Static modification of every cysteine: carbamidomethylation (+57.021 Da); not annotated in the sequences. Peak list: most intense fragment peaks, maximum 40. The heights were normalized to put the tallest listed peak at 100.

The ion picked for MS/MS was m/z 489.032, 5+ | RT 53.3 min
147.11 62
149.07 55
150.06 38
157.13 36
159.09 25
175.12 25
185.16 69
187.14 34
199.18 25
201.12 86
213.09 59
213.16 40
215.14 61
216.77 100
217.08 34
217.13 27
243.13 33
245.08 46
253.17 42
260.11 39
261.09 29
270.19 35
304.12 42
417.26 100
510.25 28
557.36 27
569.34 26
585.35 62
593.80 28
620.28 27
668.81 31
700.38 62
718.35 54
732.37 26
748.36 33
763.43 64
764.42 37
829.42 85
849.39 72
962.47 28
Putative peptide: LRFPAEDEFPDLSGHNNHM(ox)AK [0.90]
Modified residues: oxidation on M19
Elemental formula: C106H157N31O34S
Calculated mass: 2440.1230 Da
Bond coverage: 7 of 20
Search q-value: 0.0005
Protein: Creatine kinase B-type (CKB, Q5EA61)
Position in protein: 12-32
Taxon: Bos taurus
Precursor neutral mass: 2440.124 Da
Order not shown by the fragments: L1-R2, P4-A5, E6-D7, E8-F9, D11-A20
Peak labels:
  147.11 y(1)
  620.28 y(11) 2+
  668.81 y(12) 2+
  270.19 b(2)
  417.26 b(3)
  585.35 b(5)
  829.42 b(7)
  201.12 y(2)-NH3
  253.17 b(2)-NH3
  557.36 a(5)

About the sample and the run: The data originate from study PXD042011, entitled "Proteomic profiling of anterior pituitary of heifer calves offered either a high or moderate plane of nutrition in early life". Species of origin: Bos taurus. Digested with trypsin. Instrument and fragmentation method: Q Exactive HF, HCD.